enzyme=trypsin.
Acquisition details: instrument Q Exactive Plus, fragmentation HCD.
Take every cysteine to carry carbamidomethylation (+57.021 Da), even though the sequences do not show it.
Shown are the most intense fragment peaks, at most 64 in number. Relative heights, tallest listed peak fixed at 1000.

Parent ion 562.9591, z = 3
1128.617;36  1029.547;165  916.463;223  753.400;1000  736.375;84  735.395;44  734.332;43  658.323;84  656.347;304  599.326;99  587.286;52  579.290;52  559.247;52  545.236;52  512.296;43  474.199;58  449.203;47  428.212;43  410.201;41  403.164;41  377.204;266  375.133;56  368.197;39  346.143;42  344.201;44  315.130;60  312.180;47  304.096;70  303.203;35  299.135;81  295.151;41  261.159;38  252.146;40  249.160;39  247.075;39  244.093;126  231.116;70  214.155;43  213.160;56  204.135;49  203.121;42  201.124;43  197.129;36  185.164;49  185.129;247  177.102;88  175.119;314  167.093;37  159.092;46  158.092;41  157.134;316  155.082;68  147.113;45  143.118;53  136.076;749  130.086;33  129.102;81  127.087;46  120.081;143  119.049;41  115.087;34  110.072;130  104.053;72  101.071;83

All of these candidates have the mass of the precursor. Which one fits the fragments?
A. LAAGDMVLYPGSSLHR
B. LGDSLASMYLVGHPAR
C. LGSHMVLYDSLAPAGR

Which one? A, LAAGDMVLYPGSSLHR.

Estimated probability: 0.99
Explained peaks:
- 104.053: M immonium
- 110.072: H immonium
- 127.087: PG-CO internal
- 136.076: Y immonium
- 155.082: PG internal
- 157.134: a(2)
- 158.092: y(1)-NH3
- 175.119: y(1)
- 185.129: b(2)
- 185.164: VL-CO internal
- 201.124: SL internal
- 203.121: MV-CO internal
- 213.160: VL internal
- 231.116: MV internal
- 244.093: AGD internal
- 247.075: DM internal
- 295.151: y(2)-NH3
- 304.096: GDM internal
- 312.180: y(2)
- 315.130: AAGD internal
- 344.201: MVL internal
- 346.143: DMV internal
- 368.197: y(7)-H2O^2
- 375.133: AGDM internal
- 377.204: y(7)^2
- 403.164: GDMV internal
- 410.201: b(5)-H2O
- 428.212: b(5)
- 512.296: y(4)
- 579.290: PGSSLH internal
- 599.326: y(5)
- 656.347: y(6)
- 658.323: b(7)
- 735.395: y(7)-H2O
- 736.375: y(7)-NH3
- 753.400: y(7)
- 916.463: y(8)
- 1029.547: y(9)
- 1128.617: y(10)